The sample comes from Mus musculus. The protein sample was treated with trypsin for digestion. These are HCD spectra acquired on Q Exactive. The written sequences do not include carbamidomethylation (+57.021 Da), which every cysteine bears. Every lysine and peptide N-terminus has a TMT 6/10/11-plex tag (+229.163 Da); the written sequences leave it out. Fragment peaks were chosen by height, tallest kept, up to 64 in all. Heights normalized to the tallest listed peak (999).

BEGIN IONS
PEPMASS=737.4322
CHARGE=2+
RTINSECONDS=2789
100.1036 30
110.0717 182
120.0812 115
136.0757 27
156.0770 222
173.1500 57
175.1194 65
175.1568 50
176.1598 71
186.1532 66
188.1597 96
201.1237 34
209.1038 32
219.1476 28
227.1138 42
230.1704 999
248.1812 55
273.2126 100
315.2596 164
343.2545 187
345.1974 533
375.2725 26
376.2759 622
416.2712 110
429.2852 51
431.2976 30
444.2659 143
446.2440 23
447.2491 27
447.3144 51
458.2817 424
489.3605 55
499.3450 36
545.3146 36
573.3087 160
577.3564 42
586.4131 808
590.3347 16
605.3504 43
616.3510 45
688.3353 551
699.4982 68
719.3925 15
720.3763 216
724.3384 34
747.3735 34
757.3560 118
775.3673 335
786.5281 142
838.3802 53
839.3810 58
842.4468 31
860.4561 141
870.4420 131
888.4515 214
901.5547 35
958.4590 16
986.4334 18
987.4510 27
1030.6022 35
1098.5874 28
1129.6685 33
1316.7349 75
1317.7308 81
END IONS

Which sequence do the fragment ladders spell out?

Precursor at m/z 737.4322 and 2+, hence neutral mass 1472.850 Da.

y series, C-terminal residue first, counted from water plus a proton (19.018):
y1 376.2759: +357.2581 = K(+229.16)
y2 489.3605: +113.0846 = L/I
y3 586.4131: +97.0526 = P
y4 699.4982: +113.0851 = L/I
y5 786.5281: +87.0299 = S
y6 901.5547: +115.0266 = D
y7 1030.6022: +129.0475 = E
y8 1129.6685: +99.0663 = V
MH+ - last y ion: 344.19 = D with the terminal +229.16

b series (read from the N-terminus; start 1.007, a proton):
b1 345.1974: +344.1901 = D with the terminal +229.16
b2 444.2659: +99.0685 = V
b3 573.3087: +129.0428 = E
b4 688.3353: +115.0266 = D
b5 775.3673: +87.0320 = S
b6 888.4515: +113.0842 = L/I
b8 1098.5874: +210.1359 = tentatively L/I + P, order unknown
Subtracting water and the last b ion from MH+: 357.26 = K(+229.16)

Result: DVEDSLPIK, 1472.849 Da (calculated). Note that the steps do not separate L from I.

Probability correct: 0.99
Fragment annotation: {"201.1237": "int SL", "230.1704": "cleaved tag", "345.1974": "b1", "376.2759": "y1", "416.2712": "a2", "444.2659": "b2", "489.3605": "y2", "545.3146": "a3", "573.3087": "b3", "586.4131": "y3", "688.3353": "b4", "699.4982": "y4", "747.3735": "a5", "757.3560": "b5-H2O", "775.3673": "b5", "786.5281": "y5", "860.4561": "a6", "870.4420": "b6-H2O", "888.4515": "b6", "901.5547": "y6", "1030.6022": "y7", "1098.5874": "b8", "1129.6685": "y8"}